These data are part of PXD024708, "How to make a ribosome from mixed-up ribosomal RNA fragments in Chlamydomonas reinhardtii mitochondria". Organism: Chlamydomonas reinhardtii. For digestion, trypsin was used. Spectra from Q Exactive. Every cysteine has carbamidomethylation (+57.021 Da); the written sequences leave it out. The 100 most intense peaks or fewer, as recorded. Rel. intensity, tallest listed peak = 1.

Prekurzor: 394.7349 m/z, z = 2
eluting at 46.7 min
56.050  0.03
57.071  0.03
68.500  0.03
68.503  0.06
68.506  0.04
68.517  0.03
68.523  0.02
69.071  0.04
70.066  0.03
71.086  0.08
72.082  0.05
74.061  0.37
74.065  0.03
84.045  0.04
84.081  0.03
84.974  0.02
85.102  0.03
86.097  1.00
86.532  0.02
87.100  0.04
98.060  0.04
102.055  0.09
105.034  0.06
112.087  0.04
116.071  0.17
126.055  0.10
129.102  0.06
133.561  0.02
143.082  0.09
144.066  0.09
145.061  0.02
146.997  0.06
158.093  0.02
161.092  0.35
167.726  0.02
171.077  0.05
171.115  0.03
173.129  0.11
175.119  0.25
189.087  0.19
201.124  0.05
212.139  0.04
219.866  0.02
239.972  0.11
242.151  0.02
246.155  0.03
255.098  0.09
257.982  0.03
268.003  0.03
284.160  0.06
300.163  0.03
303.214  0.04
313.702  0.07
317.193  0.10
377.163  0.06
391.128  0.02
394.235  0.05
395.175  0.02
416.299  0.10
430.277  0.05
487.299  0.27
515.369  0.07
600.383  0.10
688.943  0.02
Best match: TSLGLAAR
Reliability: very strong
Other contenders: none close
PTMs: none; Calculated monoisotopic mass: 787.4552 Da; Precursor mass error: +0.1 ppm; Matched intensity: 60%; Precursor neutral mass: 787.455 Da; Order not fixed by the main ion series: T1-S2
Assigned peaks:
74.061 → a1
86.097 → immonium L/I
87.100 → immonium L/I+i
112.087 → immonium R-NH3
143.082 → AA internal
158.093 → y1-NH3
161.092 → a2
171.077 → b2-H2O
173.129 → SL-CO internal
175.119 → y1
189.087 → b2
201.124 → SL internal
242.151 → GLA internal
246.155 → y2
284.160 → b3-H2O
300.163 → y3-NH3
317.193 → y3
430.277 → y4
487.299 → y5
600.383 → y6